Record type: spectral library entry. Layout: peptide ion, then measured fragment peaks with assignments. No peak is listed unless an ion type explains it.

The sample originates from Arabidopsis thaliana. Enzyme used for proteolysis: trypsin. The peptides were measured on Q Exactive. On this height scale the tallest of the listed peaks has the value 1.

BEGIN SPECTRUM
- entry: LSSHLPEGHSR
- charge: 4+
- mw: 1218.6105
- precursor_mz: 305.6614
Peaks
173.130 [0.18] "a2"
175.119 [0.44] "y1"
191.104 [0.08] "y3-H2O++"
200.110 [0.43] "y3++"
228.622 [0.31] "y4++"
262.153 [0.54] "y2"
284.134 [0.08] "y5-H2O++"
294.122 [0.18] "internal SSH-H2O"
311.497 [0.34] "y8+++"
312.131 [0.39] "internal SSH"
332.663 [0.06] "y6-H2O++"
338.186 [0.10] "internal SHL"
341.669 [1.00] "y6++"
397.219 [0.22] "a4"
398.215 [0.07] "y7++"
399.211 [0.27] "y3"
425.216 [0.23] "b4"
456.233 [0.84] "y4"
567.269 [0.09] "y5-H2O"
585.278 [0.55] "y5"
682.330 [0.77] "y6"
END SPECTRUM
Certainty: very high, 99%

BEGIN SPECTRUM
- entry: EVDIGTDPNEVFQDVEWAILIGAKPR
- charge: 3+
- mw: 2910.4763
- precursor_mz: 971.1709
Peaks
120.082 [0.11] "F immonium"
159.079 [0.07] "internal GT"
159.093 [0.12] "W immonium"
175.121 [0.07] "y1"
201.124 [0.98] "a2"
211.109 [0.52] "b2-H2O"
212.105 [0.13] "internal PN"
229.120 [0.36] "b2"
272.173 [0.33] "y2"
286.143 [0.07] "internal DIG"
326.137 [0.92] "b3-H2O"
341.148 [0.46] "internal PNE"
343.163 [0.09] "internal NEV"
344.147 [0.82] "b3"
387.188 [0.12] "internal DIGT"
400.269 [0.11] "y3"
439.223 [0.10] "b4-H2O"
440.215 [0.23] "internal PNEV"
528.327 [1.00] "y5"
587.286 [0.09] "internal PNEVF"
641.415 [0.47] "y6"
754.500 [0.75] "y7"
867.587 [0.39] "y8"
871.985 [0.11] "y15++"
872.489 [0.23] "y15++ isotope"
921.518 [0.12] "y16++"
938.626 [0.54] "y9"
1091.588 [0.85] "y19++"
1124.702 [0.55] "y10"
1149.091 [0.09] "y20++"
1199.643 [0.08] "y21++"
1219.637 [0.09] "y22-NH3++"
1228.135 [0.40] "y22++"
1253.745 [0.51] "y11"
1352.810 [0.30] "y12"
1467.818 [0.32] "y13"
1595.883 [0.31] "y14"
1742.970 [0.53] "y15"
1842.035 [0.08] "y16"
END SPECTRUM
Certainty: very high, 99%

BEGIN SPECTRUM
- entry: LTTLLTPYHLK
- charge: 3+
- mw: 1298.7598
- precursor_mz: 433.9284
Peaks
129.103 [0.20] "y1-H2O"
130.087 [0.22] "y1-NH3"
136.076 [0.17] "Y immonium"
147.114 [0.24] "y1"
185.093 [0.15] "internal TT-H2O"
187.145 [1.00] "a2"
197.129 [0.14] "b2-H2O"
199.181 [0.14] "internal LL-CO"
203.103 [0.09] "internal TT"
215.140 [0.47] "b2"
223.156 [0.10] "internal HL-CO"
227.176 [0.08] "internal LL"
251.152 [0.21] "internal HL"
260.198 [0.11] "y2"
298.177 [0.34] "b3-H2O"
301.131 [0.11] "internal YH"
316.188 [0.10] "b3"
328.226 [0.07] "internal TLL"
329.191 [0.20] "y5++"
397.257 [0.33] "y3"
398.184 [0.32] "internal PYH"
401.280 [0.06] "a4"
411.262 [0.09] "b4-H2O"
414.216 [0.06] "internal YHL"
429.273 [0.08] "b4"
499.232 [0.06] "internal TPYH"
511.267 [0.13] "internal PYHL"
560.322 [0.18] "y4"
657.375 [0.67] "y5"
758.424 [0.25] "y6"
853.503 [0.07] "y7-H2O"
871.507 [0.19] "y7"
984.596 [0.07] "y8"
END SPECTRUM
Certainty: very high, 99%